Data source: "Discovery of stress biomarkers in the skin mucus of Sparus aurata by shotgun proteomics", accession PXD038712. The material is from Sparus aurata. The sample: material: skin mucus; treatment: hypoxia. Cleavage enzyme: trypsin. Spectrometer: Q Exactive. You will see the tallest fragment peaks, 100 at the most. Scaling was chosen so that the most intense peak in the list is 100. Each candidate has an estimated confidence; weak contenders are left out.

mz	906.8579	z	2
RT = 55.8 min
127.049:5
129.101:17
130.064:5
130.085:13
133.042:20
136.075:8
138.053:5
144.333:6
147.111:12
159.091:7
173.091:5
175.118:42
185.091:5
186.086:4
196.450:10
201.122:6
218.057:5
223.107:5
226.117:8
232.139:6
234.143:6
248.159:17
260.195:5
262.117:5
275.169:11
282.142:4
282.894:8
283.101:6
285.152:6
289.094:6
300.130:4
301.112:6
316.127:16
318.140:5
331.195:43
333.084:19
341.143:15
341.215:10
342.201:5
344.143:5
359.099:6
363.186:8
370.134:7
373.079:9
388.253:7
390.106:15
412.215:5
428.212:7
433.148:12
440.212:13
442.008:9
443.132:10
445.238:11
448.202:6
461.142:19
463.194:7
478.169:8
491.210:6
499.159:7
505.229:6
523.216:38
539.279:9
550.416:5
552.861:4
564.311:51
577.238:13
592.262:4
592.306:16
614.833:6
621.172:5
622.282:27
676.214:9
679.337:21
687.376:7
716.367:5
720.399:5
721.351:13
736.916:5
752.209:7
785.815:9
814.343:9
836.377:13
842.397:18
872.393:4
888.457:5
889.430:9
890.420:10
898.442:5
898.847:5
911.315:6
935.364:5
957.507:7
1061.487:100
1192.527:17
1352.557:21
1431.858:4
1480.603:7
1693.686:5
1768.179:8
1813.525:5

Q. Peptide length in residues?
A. Length: 16 residues.

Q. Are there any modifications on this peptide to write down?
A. Yes. To report: carbamidomethylation on C1, carbamidomethylation on C6 and carbamidomethylation on C13.

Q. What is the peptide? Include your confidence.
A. {"C[+57.0215]GDGAC[+57.0215]MPQDVVC[+57.0215]DTK": "99%"}

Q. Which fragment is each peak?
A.
147.111: y1+ +K
248.159: y2+ +T
363.186: y3+ +D
523.216: y4+ +C[+57.0215]
622.282: y5+ +V
721.351: y6+ +V
836.377: y7+ +D
1061.487: y9+ +PQ
1192.527: y10+ +M
1352.557: y11+ +C[+57.0215]
1480.603: y13+ +GA
218.057: b2+ +C[+57.0215]G
333.084: b3+ +D
390.106: b4+ +G
461.142: b5+ +A
621.172: b6+ +C[+57.0215]
752.209: b7+ +M
129.101: y1-H2O+
130.085: y1-NH3+
443.132: b5-H2O+
133.042: a1+
433.148: a5+
289.094: int GAC[+57.0215]
301.112: int GDGA
341.143: int PQD
440.212: int PQDV
539.279: int PQDVV